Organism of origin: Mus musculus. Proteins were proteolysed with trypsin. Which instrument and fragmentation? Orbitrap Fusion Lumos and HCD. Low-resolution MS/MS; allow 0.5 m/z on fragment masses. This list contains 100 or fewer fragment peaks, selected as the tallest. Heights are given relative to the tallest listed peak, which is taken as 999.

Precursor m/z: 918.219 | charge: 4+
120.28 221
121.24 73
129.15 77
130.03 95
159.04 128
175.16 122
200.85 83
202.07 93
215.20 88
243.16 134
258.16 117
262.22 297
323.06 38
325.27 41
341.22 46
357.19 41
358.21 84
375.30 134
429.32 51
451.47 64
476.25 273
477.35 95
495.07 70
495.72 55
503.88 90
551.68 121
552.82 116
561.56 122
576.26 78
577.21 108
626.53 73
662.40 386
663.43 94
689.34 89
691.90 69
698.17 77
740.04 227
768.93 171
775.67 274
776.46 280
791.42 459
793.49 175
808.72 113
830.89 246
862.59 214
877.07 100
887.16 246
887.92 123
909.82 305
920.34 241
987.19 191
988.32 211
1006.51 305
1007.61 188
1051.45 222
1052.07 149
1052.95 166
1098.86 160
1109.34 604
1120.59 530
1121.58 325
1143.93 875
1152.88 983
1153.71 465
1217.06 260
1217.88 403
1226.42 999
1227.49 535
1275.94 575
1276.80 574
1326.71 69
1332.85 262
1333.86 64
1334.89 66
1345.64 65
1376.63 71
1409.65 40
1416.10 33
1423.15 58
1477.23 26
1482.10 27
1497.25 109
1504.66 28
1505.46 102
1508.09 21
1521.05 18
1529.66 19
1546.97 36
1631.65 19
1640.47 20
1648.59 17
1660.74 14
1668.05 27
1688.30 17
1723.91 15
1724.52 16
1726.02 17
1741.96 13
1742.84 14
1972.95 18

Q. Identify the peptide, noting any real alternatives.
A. IEDLALQNQIREHVISIEDSFVNSQEWTLSR
P(correct): 98%

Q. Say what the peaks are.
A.
m/z 159.04: imm(W)
m/z 175.16: y1
m/z 215.20: a2
m/z 243.16: b2
m/z 262.22: y2
m/z 357.19: y3-H2O
m/z 358.21: b3
m/z 375.30: y3
m/z 476.25: y4
m/z 477.35: y4 13C
m/z 503.88: y8++
m/z 662.40: y5
m/z 663.43: y5 13C
m/z 740.04: b19+++
m/z 768.93: b20+++
m/z 791.42: y6
m/z 830.89: b14++
m/z 887.16: b15++
m/z 987.19: b17++
m/z 1006.51: y8
m/z 1007.61: y8 13C
m/z 1051.45: b18++
m/z 1109.34: b19++
m/z 1120.59: y9
m/z 1121.58: y9 13C
m/z 1152.88: b20++
m/z 1217.06: b21-H2O++
m/z 1226.42: b21++
m/z 1275.94: b22++
m/z 1332.85: b23++
m/z 1504.66: b26++
m/z 1508.09: y25++

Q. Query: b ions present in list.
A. b2, b3, b14, b15, b17, b18, b19, b20, b21, b22, b23 and b26.